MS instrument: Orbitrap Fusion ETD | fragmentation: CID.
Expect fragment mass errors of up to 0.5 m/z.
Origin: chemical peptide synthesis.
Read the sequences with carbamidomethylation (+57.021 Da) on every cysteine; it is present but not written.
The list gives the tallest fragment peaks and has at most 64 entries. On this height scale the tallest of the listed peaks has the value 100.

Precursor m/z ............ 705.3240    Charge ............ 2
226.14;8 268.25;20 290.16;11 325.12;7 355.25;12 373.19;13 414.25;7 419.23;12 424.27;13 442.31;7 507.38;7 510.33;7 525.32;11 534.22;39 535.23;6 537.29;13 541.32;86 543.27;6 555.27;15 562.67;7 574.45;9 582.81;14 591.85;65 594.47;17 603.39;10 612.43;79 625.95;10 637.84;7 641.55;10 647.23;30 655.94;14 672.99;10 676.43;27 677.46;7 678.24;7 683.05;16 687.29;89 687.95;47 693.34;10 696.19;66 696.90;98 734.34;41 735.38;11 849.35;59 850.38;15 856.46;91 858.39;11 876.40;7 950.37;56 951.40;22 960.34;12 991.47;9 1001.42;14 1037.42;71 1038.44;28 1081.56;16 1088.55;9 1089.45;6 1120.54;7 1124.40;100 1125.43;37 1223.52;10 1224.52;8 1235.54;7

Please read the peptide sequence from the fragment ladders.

The precursor, m/z 705.3240 with charge state 2+, has neutral mass 1408.633 Da.

y ions: C-terminus first, starting mass water plus a proton (19.018):
y2 290.16: +271.14 = a gap that could be D + R
y3 419.23: +129.07 = E
y4 534.22: +114.99 = D
y5 647.23: +113.01 = L/I
y6 734.34: +87.11 = S
y7 849.35: +115.01 = D
y8 950.37: +101.02 = T
y9 1037.42: +87.05 = S
y10 1124.40: +86.98 = S
y11 1223.52: +99.12 = V
Delta mass, final y ion to intact peptide (MH+): 186.12 = a gap that could be W, or A + D, or E + G, or S + V

b ladder (N-terminus first), start = proton (1.007):
b? 373.19: +372.18 = maybe W + W
b? 676.43: +303.24 = a gap that could be F + R, or M(+15.99) + R
b? 876.40: +199.97 = a gap that could be A + E, or L/I + S, or T + V
b? 991.47: +115.07 = D
b? 1120.54: +129.07 = E
b? 1235.54: +115.00 = D
MH+ - H2O - last b ion: 156.09 = R

Putting the steps together: [186.12]VSSTDSLDEDR. This is not a full sequence. Any L could be I.

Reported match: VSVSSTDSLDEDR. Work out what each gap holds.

186.12: VS, 186.100 by calculation
The peptide's calculated mass is 1408.632 Da.

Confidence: almost certain, 99%
Peaks accounted for: 268.25 b3-H2O; 290.16 y2; 355.25 b4-H2O; 373.19 b4; 419.23 y3; 442.31 b5-H2O; 510.33 y9-H2O 2+; 534.22 y4; 535.23 y4 iso1; 543.27 b6-H2O; 562.67 y10 2+; 603.39 y11-H2O 2+; 612.43 y11 2+; 647.23 y5; 655.94 y12 2+; 676.43 b7; 677.46 b7 iso1; 696.19 precursor-H2O 2+; 734.34 y6; 735.38 y6 iso1; 849.35 y7; 850.38 y7 iso1; 858.39 b9-H2O; 876.40 b9; 950.37 y8; 951.40 y8 iso1; 991.47 b10; 1037.42 y9; 1038.44 y9 iso1; 1120.54 b11; 1124.40 y10; 1125.43 y10 iso1; 1223.52 y11; 1224.52 y11 iso1; 1235.54 b12